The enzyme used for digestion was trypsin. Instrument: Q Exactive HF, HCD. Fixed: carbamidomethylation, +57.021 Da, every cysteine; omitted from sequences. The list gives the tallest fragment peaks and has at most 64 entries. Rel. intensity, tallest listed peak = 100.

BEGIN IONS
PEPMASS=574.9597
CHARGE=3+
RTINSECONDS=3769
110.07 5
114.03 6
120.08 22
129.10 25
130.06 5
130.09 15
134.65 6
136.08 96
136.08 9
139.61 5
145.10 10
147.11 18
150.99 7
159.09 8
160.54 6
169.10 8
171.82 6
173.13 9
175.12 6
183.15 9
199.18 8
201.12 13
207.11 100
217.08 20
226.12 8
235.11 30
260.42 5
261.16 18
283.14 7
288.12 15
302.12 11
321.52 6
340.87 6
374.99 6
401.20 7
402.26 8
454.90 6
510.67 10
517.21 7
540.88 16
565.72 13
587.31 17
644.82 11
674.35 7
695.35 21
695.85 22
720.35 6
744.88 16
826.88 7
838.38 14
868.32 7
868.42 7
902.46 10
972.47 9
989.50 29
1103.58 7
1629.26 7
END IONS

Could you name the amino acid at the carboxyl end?
Lysine (K)

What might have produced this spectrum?
AYVTDALSGGRLEENK (prob. 99%)

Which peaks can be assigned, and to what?
  147.11 y1
  261.16 y2
  902.46 y8
  989.50 y9
  587.31 y11++
  644.82 y12++
  695.35 y13++
  744.88 y14++
  235.11 b2
  129.10 y1-H2O
  130.09 y1-NH3
  972.47 y9-NH3
  207.11 a2
  173.13 int(VT-CO)
  201.12 int(VT)
  217.08 int(TD)
  288.12 int(TDA)
  401.20 int(TDAL)
  136.08 Imm-Y
  695.85 y13++ isotope

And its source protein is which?
Protein TIC110, chloroplastic (TIC110, Q8LPR9, Arabidopsis thaliana), residues 429 to 444 (other genes whose proteins hold it: 3).

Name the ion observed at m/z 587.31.
The peak at m/z 587.31 is the ion y11++, which here means the last 11 residues (ALSGGRLEENK), charge 2+.

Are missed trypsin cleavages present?
Yes; the enzyme missed 1, after R11.

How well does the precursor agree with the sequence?
Taking 574.9601 as the calculated m/z, the error equals -0.7 ppm.